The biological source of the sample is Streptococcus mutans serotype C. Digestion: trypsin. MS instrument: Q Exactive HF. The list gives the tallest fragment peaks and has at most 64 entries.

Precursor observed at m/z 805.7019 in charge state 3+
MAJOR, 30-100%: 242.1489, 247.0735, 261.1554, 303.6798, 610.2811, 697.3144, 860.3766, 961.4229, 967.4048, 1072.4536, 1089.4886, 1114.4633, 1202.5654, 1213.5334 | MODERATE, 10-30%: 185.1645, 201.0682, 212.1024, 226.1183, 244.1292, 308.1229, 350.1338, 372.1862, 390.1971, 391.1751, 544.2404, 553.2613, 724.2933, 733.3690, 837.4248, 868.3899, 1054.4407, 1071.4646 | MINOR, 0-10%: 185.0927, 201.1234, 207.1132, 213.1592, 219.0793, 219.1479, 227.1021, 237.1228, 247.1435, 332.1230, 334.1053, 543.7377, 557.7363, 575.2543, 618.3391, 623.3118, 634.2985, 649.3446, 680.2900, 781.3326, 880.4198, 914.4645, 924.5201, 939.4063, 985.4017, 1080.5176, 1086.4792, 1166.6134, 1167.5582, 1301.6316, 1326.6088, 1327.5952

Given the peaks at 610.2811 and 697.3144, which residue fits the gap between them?
gap=87.0333; residue=serine (S); residue mass=87.0320

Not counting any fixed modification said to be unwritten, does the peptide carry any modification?
No modifications to list.

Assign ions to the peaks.
| m/z | ion |
|---|---|
| 261.1554 | y2 +NK |
| 390.1971 | y3 +E |
| 553.2613 | y4 +Y |
| 610.2811 | y5 +G |
| 697.3144 | y6 +S |
| 860.3766 | y7 +Y |
| 961.4229 | y8 +T |
| 1089.4886 | y9 +Q |
| 1202.5654 | y10 +L |
| 1301.6316 | y11 +V |
| 247.0735 | b2 +MD |
| 334.1053 | b3 +S |
| 724.2933 | b6 +FDK |
| 967.4048 | b8 +GW |
| 1114.4633 | b9 +F |
| 557.7363 | b9++ |
| 1213.5334 | b10 +V |
| 1326.6088 | b11 +L |
| 244.1292 | y2-NH3 |
| 372.1862 | y3-H2O |
| 680.2900 | y6-NH3 |
| 1071.4646 | y9-H2O |
| 1072.4536 | y9-NH3 |
| 219.0793 | a2 |
| 939.4063 | a8 |
| 185.1645 | internal-VL-CO |
| 213.1592 | internal-VL |
| 219.1479 | internal-FV-CO |
| 242.1489 | internal-LQ |
| 247.1435 | internal-FV |
| 308.1229 | internal-YSG |
| 332.1230 | internal-DSF-H2O |
| 350.1338 | internal-DSF |
| 391.1751 | internal-GWF |

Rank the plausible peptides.
MDSFDKGWFVLQTYSGYENK (high, 99%)

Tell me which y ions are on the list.
y2, y3, y4, y5, y6, y7, y8, y9, y10 and y11.